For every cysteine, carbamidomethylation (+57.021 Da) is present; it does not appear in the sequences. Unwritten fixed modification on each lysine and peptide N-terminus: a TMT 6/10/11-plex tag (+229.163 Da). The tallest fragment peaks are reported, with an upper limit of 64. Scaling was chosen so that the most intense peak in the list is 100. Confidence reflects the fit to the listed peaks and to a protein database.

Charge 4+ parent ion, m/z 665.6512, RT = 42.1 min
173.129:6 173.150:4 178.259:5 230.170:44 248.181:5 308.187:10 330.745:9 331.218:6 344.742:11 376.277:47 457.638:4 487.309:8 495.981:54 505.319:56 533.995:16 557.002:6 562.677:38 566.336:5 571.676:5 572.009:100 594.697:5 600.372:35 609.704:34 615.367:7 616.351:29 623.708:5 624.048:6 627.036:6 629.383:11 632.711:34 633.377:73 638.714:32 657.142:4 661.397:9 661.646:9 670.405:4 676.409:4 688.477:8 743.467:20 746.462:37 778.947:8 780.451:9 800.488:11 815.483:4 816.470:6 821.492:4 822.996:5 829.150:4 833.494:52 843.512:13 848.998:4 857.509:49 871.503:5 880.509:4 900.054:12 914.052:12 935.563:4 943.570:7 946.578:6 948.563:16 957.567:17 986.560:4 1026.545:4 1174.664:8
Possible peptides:
1. TKPVKEDNNLSLQEK [confident, 99%]
Chemical formula: C106[13C]16H207N25[15N]4O35; Precursor mass error: +1.1 ppm; Share of listed intensity explained: 75%; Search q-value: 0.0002; Neutral mass: 2658.576 Da; Order not fixed by the main ion series: P3-E6
Peaks accounted for: b9(3+) at 572.009; y3 at 633.377; y2 at 505.319; b7(3+) at 495.981; y5 at 833.494; b9(2+) at 857.509; y1 at 376.277; whole tag at 230.170; y4 at 746.462; b10(3+) at 609.704; b11(3+) at 638.714; y3-NH3 at 616.351; b7(2+) at 743.467; b11(2+) at 957.567; b11-H2O(2+) at 948.563; b8(3+) at 533.995; b10(2+) at 914.052; b8(2+) at 800.488; b2(2+) at 344.742; y3-H2O(2+) at 308.187; p-NH3(4+) at 661.397; p-NH3(4+)+i at 661.646; b2 at 688.477; y2-H2O at 487.309; y8 at 1174.664; y3-H2O at 615.367; y6 at 946.578; b1 at 331.218; y5-NH3 at 816.470; b9-NH3(2+) at 848.998; b6(3+) at 457.638; y13(2+) at 986.560; b12(3+) at 676.409; y5-H2O at 815.483

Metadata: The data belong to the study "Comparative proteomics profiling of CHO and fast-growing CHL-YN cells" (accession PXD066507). Sample source (organism): Cricetulus griseus. The sample: tmt channels: CHO-K1-IgG cells, CHL-YN-IgG cells, lung tissue (triplicates); fraction: 12. Digestion: trypsin. Fragmentation by HCD; spectra measured on Orbitrap Fusion Lumos.